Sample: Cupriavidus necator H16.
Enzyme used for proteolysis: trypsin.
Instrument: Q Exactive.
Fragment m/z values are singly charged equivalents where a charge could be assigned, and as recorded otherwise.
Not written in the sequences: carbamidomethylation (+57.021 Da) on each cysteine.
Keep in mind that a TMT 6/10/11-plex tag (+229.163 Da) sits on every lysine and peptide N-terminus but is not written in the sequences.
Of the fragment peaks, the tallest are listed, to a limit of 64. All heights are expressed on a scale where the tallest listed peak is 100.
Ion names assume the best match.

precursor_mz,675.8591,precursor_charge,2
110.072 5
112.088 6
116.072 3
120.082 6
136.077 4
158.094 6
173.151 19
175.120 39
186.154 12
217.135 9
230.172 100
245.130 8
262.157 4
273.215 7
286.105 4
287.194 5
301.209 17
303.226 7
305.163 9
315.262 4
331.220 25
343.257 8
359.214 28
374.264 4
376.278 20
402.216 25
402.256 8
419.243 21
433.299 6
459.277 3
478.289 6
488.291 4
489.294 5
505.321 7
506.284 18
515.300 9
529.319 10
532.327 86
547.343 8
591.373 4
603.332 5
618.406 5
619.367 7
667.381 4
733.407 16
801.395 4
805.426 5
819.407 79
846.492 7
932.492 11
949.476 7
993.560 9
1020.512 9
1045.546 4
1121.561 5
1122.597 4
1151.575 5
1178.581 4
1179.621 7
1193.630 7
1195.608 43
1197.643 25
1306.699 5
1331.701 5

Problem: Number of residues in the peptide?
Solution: It has 11 residues.

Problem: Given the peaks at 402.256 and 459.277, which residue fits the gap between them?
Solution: A gap of 57.021 fits glycine (G), residue mass 57.021.

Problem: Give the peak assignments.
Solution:
175.120	y1 +R
419.243	y3 +PF
532.327	y4 +I
949.476	y9
1020.512	y10 +A
331.220	b1 +T
402.256	b2 +A
459.277	b3 +G
603.332	b5 +GS
819.407	b7 +TD
932.492	b8 +I
158.094	y1-17
305.163	y2-17
402.216	y3-17
515.300	y4-17
801.395	b7-18
303.226	a1
374.264	a2
217.135	PF-28 internal
245.130	PF internal
112.088	imm(R-17)
120.082	imm(F)
230.172	whole tag

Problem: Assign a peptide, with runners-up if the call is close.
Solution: TAGGSTDIPFR - probable

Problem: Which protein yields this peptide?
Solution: UPF0065 protein in gbd 5'region (Q44018), residues 45 to 55 (other genes whose proteins hold it: 3).

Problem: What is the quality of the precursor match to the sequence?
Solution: We calculate m/z 675.8644, so the error is -7.8 ppm.

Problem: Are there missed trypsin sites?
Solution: No site was missed.